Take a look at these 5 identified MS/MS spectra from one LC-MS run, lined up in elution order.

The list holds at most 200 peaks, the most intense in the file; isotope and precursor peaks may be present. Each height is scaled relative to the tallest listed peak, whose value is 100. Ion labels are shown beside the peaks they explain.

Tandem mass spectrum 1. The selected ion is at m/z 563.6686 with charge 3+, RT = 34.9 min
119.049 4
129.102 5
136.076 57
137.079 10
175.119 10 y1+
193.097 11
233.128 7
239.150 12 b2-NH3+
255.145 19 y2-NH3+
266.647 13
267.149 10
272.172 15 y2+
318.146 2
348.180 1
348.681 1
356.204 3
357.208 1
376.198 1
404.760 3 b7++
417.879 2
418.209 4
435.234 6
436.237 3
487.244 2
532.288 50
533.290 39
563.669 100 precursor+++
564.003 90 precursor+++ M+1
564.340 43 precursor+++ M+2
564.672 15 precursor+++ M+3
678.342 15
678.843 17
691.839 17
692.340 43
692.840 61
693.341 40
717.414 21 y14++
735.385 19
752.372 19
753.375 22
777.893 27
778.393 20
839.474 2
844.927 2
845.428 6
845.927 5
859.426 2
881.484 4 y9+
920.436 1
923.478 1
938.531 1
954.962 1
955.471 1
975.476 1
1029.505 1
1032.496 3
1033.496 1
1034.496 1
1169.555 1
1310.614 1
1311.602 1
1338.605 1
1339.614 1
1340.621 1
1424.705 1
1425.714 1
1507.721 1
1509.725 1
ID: VRPVLSRPGSGTPLPR [90%]
Modifications: none
Precursor error: -0.4 ppm

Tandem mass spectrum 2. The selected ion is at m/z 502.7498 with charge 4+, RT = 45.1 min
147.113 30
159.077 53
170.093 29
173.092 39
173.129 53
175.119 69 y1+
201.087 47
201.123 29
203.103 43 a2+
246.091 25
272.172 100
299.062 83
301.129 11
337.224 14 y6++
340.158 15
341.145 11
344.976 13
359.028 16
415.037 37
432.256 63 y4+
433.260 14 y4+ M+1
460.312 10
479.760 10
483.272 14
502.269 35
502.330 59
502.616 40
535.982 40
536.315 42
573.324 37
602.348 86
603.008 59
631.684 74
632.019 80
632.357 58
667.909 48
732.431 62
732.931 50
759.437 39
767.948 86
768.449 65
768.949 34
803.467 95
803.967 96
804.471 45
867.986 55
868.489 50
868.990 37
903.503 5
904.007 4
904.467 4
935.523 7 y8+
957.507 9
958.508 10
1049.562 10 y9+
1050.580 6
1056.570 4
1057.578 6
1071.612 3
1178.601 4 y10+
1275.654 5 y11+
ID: TETTHYPENFDLKGSLR [90%]
Modifications: none
Precursor error: +0.2 ppm

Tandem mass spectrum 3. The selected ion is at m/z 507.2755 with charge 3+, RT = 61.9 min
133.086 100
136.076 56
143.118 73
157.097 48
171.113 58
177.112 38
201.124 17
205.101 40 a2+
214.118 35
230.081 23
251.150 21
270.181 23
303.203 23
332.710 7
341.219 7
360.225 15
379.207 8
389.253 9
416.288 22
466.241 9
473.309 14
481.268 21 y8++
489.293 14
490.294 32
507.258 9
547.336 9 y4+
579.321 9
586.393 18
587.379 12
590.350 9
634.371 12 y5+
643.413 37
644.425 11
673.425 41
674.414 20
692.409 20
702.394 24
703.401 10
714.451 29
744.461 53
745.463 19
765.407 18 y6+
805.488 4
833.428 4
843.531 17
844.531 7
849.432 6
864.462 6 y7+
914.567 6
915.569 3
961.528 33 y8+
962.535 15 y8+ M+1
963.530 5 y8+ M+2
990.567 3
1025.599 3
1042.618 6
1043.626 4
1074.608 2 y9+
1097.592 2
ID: TMVNLPVMSPFRK [90%]
Modifications: none
Precursor error: -0.3 ppm

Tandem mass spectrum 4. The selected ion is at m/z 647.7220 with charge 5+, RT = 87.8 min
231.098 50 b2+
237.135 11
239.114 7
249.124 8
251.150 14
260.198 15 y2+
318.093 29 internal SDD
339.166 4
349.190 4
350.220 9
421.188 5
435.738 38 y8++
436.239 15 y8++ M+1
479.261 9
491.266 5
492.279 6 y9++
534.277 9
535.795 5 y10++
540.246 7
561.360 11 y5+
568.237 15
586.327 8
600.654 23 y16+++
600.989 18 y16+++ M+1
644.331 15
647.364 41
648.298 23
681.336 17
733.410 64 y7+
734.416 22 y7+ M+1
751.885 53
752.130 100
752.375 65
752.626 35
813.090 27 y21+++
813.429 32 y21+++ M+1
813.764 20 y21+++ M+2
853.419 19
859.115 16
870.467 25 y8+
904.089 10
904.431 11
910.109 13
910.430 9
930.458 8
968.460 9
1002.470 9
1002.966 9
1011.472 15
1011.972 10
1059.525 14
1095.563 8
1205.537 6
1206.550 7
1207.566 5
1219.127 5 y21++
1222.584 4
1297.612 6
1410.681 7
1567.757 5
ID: TESDDLHTFLFEIRETTESLHGDISTLK [90%]
Modifications: none
Precursor error: +0.2 ppm

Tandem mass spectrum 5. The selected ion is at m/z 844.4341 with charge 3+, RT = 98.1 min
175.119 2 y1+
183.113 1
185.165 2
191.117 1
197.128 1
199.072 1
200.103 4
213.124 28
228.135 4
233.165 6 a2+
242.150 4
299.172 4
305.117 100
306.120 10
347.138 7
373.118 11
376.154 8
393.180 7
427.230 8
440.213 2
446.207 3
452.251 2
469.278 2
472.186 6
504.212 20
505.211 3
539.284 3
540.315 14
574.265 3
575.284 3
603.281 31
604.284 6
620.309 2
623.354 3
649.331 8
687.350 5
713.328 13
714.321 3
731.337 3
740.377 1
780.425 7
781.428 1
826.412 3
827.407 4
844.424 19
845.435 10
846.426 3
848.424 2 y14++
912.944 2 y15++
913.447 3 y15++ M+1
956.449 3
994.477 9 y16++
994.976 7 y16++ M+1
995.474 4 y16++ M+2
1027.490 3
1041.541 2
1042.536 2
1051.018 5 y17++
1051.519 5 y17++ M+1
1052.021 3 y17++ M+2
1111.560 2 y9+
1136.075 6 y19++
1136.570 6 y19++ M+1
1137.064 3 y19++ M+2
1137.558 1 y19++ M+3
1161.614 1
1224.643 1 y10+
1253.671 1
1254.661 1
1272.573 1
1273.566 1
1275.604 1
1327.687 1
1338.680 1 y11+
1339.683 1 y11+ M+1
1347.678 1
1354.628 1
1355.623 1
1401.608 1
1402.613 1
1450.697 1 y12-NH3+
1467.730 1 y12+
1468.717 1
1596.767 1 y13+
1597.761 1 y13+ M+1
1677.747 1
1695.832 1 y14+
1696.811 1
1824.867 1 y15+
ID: FLGLLYEVEENIDKAVECYKR [90%]
Modifications: none
Precursor error: +1.1 ppm

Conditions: Species of origin: Mus musculus. Experimental condition: material: nuclear extract; extract: GFP-trap immunoprecipitate. Proteins were cut into peptides with trypsin. Fragmentation by HCD; spectra measured on Q Exactive HF-X.